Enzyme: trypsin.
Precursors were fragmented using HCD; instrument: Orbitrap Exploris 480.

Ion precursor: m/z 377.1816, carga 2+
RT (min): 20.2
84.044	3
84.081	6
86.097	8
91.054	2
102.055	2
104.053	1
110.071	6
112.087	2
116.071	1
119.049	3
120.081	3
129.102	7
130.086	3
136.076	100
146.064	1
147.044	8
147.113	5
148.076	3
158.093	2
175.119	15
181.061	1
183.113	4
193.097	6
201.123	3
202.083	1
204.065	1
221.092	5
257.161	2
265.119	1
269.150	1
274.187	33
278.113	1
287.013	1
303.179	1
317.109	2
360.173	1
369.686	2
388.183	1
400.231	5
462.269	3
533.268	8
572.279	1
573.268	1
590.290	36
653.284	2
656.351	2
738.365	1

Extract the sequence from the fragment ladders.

The precursor at m/z 377.1816 with charge 2+ has a neutral mass of 752.349 Da.

Take water plus a proton (19.018) as the start and read the y series from the C-terminus:
y1 175.119: +156.101 = R
y2 274.187: +99.068 = V
y ion 533.268: +259.081 = maybe C(+57.02) + V, or M + Q; order not shown
y ion 590.290: +57.022 = G
The gap from the last y ion to the whole peptide (MH+) is 163.07, which corresponds to Y

b ions read from the N-terminal end; the starting point is a proton (1.007):
b2 221.092: +220.085 = maybe G + Y; order not shown
b3 278.113: +57.021 = G

The complement of y 274.187 lies 202.06 from b 278.113: maybe A + M, or D + S; order not shown

These steps get as far as YGG<gap 202.06>VR, leaving the gaps open.

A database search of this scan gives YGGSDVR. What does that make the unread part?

SD weighs 202.059, for the gap of 202.06.
Peptide mass: 752.345 Da (calculated).

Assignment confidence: 99%
Annotation:
112.09  Imm-R-NH3
136.08  Imm-Y
158.09  y1-NH3
175.12  y1
193.10  a2
202.08  int(GGS)
221.09  b2
257.16  y2-NH3
274.19  y2
278.11  b3
317.11  int(GGSD)
533.27  y5
572.28  y6-H2O
573.27  y6-NH3
590.29  y6